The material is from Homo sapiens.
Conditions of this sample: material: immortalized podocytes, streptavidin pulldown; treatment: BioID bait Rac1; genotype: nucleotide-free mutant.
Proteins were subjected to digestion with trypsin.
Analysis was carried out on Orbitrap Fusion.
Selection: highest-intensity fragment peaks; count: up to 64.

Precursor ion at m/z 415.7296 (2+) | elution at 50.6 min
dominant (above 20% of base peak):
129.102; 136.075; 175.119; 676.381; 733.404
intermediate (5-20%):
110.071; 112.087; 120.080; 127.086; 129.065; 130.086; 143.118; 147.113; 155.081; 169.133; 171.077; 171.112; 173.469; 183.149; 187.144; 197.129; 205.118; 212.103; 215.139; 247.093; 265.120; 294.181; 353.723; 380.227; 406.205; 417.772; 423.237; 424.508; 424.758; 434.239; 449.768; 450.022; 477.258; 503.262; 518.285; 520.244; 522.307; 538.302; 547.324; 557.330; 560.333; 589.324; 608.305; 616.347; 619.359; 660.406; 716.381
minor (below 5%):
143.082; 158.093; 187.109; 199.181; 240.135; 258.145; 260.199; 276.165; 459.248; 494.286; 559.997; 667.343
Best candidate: PGGPVFTR
Reliability: 99%
Mods: none | Intensity explained: 44% | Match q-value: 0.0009 | Species: Homo sapiens | Precursor neutral mass: 829.445 Da | Residues the ladder does not order: none
Fragment ions:
  112.087 immonium R-NH3
  120.080 immonium F
  127.086 a2
  155.081 b2
  158.093 y1-NH3
  169.133 int(PV-CO)
  175.119 y1
  197.129 int(PV)
  212.103 b3
  276.165 y2
  406.205 y3-NH3
  423.237 y3
  522.307 y4
  619.359 y5
  676.381 y6
  716.381 y7-NH3
  733.404 y7